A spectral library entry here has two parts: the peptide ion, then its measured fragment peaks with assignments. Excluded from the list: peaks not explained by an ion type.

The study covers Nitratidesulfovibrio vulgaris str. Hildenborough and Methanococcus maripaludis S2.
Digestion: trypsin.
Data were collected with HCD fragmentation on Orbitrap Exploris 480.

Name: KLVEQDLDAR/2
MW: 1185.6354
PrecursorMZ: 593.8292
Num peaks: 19
101.0716 4 immonium Q
101.1077 8 a1
175.1198 13 y1
224.1762 5 b2-H2O
225.1600 5 b2-NH3
242.1872 10 b2
246.1570 71 y2
323.2453 6 b3-H2O
341.2557 10 b3
474.2682 12 y4
585.3149 16 precursor-NH3++
589.2963 10 y5
700.3228 5 y6-NH3
713.3890 6 b6
717.3550 22 y6
846.3986 51 y7
941.4984 31 b8
945.4697 100 y8
1058.5510 50 y9
Probability correct: 99%

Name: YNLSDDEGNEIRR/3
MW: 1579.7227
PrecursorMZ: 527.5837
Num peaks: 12
136.0760 100 immonium Y
175.1192 14 y1
278.1143 28 b2
372.7116 12 y6++
437.2316 36 y7++
494.7443 29 y8++
521.5797 37 precursor-H2O+++
552.2587 27 y9++
595.7747 77 y10++
652.3170 88 y11++
700.8260 24 y12-NH3++
709.3384 54 y12++
Probability correct: 99%

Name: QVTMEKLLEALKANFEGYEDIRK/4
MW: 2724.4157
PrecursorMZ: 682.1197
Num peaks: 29
102.0556 19 immonium E
120.0811 32 immonium F
129.1029 36 y1-H2O
136.0762 36 immonium Y
200.1405 45 a2
228.1351 14 b2
312.1561 12 b3-NH3
412.2176 11 y6++
416.2995 45 y3
440.7303 22 y7++
531.3279 24 y4
660.3704 33 y5
671.3298 11 y11++
677.6169 53 precursor-H2O++++
677.8618 100 precursor-NH3++++
678.1089 98 precursor-NH3++++ isotope
678.3548 62 precursor-NH3++++ 2nd isotope
735.3766 17 y12++
813.4229 13 b7-NH3
823.4391 13 y6
827.4410 23 y14++
833.4462 32 y21+++
880.4558 51 y7
891.9628 22 y15++
943.5126 10 b8
948.4997 26 y16++
1005.0502 10 y17++
1009.4877 11 y8
1341.6545 9 y11
Probability correct: 99%

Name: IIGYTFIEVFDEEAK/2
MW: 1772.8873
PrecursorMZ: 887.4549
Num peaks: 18
120.0813 50 immonium F
129.1028 84 y1-H2O
136.0762 62 immonium Y
147.1138 17 y1
199.1814 100 a2
218.1510 20 y2
227.1765 40 b2
284.1985 37 b3
591.2626 15 y5
738.3325 24 y6
837.4037 20 y7
838.4055 21 y7 isotope
966.4471 37 y8
967.4485 38 y8 isotope
1079.5293 28 y9
1080.5358 34 y9 isotope
1226.6086 16 y10
1327.6541 18 y11
Probability correct: 99%

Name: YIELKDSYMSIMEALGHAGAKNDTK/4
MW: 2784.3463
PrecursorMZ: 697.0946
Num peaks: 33
102.0553 10 immonium E
104.0532 40 immonium M
129.1025 45 y1-H2O
136.0759 69 immonium Y
147.1130 11 y1
173.1291 14 int SI-CO
201.1238 17 int SI
248.1611 40 y2
249.1606 73 a2
261.0907 10 int ME
277.1546 24 b2
332.1270 11 int MEA
406.1994 12 b3
471.2443 10 y9++
499.7558 19 y10++
556.3006 13 y11++
591.8170 40 y12++
647.3375 13 y13-H2O++
656.3381 59 y13++
721.8580 100 y14++
733.3884 21 y7
778.4051 24 y15++
804.4256 21 y8
821.9158 49 y16++
837.0880 12 y23+++
849.4334 10 b7
887.4369 16 y17++
941.4867 10 y9
998.5071 25 y10
1012.4985 28 b8
1070.0031 10 y20++
1212.5720 14 b10-H2O
1230.5714 15 b10
Probability correct: 99%